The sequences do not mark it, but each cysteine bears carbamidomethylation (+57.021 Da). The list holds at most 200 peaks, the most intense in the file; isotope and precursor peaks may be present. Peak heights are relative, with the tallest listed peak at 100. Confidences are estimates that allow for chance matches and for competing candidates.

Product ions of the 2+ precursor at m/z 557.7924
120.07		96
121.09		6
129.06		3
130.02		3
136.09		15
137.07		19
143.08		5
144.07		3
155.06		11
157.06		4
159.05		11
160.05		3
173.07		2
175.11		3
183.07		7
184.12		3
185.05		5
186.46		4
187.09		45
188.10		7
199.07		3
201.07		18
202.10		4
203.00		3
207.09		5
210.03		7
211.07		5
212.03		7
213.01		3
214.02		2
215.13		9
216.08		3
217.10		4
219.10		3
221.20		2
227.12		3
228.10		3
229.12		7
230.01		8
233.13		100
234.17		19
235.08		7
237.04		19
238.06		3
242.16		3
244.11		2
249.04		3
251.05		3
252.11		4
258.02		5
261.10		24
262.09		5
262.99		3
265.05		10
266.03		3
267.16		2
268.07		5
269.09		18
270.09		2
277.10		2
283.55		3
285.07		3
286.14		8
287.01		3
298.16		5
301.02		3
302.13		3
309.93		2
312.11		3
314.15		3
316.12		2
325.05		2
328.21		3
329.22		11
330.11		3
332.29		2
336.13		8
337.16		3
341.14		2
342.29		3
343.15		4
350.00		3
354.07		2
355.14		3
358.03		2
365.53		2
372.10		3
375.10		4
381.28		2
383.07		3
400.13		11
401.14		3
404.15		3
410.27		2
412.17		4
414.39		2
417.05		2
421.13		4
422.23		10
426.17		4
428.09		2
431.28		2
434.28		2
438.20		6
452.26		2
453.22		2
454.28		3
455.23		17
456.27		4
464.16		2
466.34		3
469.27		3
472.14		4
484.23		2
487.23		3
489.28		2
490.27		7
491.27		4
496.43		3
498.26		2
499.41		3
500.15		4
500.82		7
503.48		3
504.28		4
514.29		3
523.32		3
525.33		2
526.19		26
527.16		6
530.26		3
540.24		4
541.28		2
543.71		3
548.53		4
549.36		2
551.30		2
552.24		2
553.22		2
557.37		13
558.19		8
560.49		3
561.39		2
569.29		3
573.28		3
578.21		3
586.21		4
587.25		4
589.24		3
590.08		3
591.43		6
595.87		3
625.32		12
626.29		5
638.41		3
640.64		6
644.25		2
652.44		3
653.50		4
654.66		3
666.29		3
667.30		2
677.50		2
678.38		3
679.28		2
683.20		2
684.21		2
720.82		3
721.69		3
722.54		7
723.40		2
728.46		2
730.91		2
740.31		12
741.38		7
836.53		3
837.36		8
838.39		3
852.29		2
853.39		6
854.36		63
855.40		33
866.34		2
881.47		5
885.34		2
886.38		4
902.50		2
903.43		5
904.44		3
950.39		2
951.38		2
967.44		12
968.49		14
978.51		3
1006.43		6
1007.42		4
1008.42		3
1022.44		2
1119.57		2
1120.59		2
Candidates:
  FLNDVAWNK(+8) (0.99)
Calculated mass: 1113.5698 Da; Precursor mass error: +0.4 ppm; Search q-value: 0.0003; Organism: Saccharomyces cerevisiae; Measured neutral mass: 1113.570 Da
Fragment assignments:
| m/z | ion |
|---|---|
| 233.13 | a2 |
| 854.36 | y7 |
| 855.40 | y7 isotope |
| 526.19 | y4 |
| 261.10 | b2 |
| 137.07 | y1-H2O |
| 269.09 | y2 |
| 455.23 | y3 |
| 967.44 | y8 |
| 740.31 | y6 |
| 625.32 | y5 |
| 155.06 | y1 |
| 159.05 | imm. W |
| 741.38 | y6 isotope |
| 527.16 | y4 isotope |
| 626.29 | y5 isotope |
| 456.27 | y3 isotope |
| 375.10 | b3 |
| 472.14 | b4-H2O |
| 589.24 | b5 |

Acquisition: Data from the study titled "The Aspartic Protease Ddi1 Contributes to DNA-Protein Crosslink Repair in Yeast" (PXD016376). The biological material was derived from Saccharomyces cerevisiae. Enzyme: trypsin. Spectra from Orbitrap Fusion, fragmentation method HCD. Fragment masses are of low resolution, good to about 0.5 m/z.